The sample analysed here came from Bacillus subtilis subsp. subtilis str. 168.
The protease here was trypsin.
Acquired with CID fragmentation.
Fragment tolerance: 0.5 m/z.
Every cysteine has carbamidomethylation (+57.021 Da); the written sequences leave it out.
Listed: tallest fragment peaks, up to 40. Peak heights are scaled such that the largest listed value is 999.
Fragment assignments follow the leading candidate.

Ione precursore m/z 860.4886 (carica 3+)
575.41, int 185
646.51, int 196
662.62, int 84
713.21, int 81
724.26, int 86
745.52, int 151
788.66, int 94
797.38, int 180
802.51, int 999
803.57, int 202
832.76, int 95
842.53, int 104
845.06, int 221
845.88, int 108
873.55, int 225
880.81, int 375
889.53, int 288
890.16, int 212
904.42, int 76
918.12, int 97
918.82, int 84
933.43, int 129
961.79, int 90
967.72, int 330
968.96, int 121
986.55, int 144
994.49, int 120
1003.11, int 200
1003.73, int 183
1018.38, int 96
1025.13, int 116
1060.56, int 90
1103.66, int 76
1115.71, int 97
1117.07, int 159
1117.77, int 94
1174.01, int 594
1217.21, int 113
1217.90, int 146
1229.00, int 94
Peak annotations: 575.41 is y(5)+, 646.51 is y(6)+ +A, 745.52 is y(7)+ +V, 802.51 is y(8)+ +G, 873.55 is y(9)+ +A, 986.55 is y(10)+ +L, 1115.71 is y(11)+ +E, 904.42 is y(18)++, 933.43 is y(19)++ +G, 1025.13 is y(21)++ +IA, 797.38 is b(17)++, 889.53 is b(19)++ +LA, 918.12 is b(20)++ +G, 967.72 is b(21)++ +V, 1003.11 is b(22)++ +A, 1060.56 is b(23)++ +D, 1117.07 is b(24)++ +I, 1174.01 is b(25)++ +L, 1217.21 is b(26)++ +S, 845.06 is b(18)-H2O++, 880.81 is b(19)-H2O++, 788.66 is b(17)-H2O++ or y(25)+++, 803.57 is y(8)+ M+1
Putative peptide: SEGTGVIAGGPVRAVLELAGVADILSK
Probability correct: 0.99
PTMs: none; Molecular formula: C113H195N31O37; Theoretical neutral mass: 2578.4330 Da; Peptide ends: one end was not made by the enzyme